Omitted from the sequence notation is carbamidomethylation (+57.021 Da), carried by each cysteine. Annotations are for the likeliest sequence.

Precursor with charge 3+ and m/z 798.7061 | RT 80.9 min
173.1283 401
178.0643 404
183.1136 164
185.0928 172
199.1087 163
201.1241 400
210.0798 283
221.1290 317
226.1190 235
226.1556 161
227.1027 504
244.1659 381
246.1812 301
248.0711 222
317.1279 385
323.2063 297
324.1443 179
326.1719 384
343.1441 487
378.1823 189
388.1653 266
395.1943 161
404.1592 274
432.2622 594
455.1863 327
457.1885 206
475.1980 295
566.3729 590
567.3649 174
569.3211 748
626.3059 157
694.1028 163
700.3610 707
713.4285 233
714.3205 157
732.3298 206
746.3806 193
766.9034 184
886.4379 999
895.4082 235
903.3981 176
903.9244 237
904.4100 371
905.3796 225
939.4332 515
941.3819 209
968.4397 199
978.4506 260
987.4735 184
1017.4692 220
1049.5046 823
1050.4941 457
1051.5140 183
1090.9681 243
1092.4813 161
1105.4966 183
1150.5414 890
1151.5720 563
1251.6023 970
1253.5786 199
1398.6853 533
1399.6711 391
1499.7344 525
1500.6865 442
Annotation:
- y(6), 886.44
- y(9), 1251.60
- y(8), 1150.54
- y(7), 1049.50
- y(4), 569.32
- y(5), 700.36
- y(3), 432.26
- y(10), 1398.69
- y(11), 1499.73
- y(15)^2, 939.43
- b(3)-H2O, 343.14
- a(2), 173.13
- b(2), 201.12
- int CK(fo), 317.13
- b(15)-H2O^2, 904.41
- int WMH, 455.19
- y(2), 246.18
- int SCK(fo)A, 475.20
- int SCK(fo), 404.16
- int CK(fo)A, 388.17
- b(9)-H2O, 978.45
- y(14)^2, 903.92
- b(8), 895.41
- int SC, 248.07
- y(16)^2, 1017.47
- b(7), 732.33
- int HW, 324.14
- b(2)-H2O, 183.11
- y(9)^2, 626.31
- b(7)-H2O, 714.32
Suggested sequence: LSCK(fo)ASGYTFTTYWMHWVK
Est. probability: 80%
Observed mass: 2393.096 Da

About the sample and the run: Origin (species): Mus musculus. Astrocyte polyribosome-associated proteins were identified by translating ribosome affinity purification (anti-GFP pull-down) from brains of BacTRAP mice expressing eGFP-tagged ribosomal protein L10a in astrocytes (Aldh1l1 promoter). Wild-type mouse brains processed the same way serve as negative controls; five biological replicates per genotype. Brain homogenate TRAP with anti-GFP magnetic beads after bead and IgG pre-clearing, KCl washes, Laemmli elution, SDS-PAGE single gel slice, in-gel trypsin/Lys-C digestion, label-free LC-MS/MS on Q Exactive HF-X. enzyme=trypsin. Fragmented by HCD.